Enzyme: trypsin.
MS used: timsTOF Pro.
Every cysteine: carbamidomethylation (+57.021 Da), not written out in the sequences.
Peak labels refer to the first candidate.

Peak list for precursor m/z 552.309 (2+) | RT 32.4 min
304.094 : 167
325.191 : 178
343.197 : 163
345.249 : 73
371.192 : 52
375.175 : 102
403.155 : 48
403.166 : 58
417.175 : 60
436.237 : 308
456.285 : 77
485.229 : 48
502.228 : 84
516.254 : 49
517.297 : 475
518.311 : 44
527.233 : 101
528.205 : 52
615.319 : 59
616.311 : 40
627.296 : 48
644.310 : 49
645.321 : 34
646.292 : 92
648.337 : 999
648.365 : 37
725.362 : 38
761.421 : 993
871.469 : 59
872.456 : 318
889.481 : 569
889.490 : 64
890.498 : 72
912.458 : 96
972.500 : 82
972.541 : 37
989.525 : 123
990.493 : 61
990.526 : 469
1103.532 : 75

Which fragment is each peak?
* 648.337 = y6+
* 761.421 = y7+
* 889.481 = y8+
* 517.297 = y5+
* 990.526 = y9+
* 872.456 = y8-NH3+
* 436.237 = y8-H2O++
* 304.094 = internal-MGD
* 343.197 = b3+
* 456.285 = b4+
* 345.249 = y3+
* 871.469 = y8-H2O+
* 403.166 = internal-MGDV
* 371.192 = internal-GDVV

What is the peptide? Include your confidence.
ITQIMGDVVK
How sure: 99%
Other possibilities: none found

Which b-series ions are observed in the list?
b3 and b4.

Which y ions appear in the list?
y3, y5, y6, y7, y8 and y9.

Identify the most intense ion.
m/z 648.337 is identified as y6+, representing the last 6 residues (MGDVVK), charge 1+.

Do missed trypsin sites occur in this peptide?
Zero.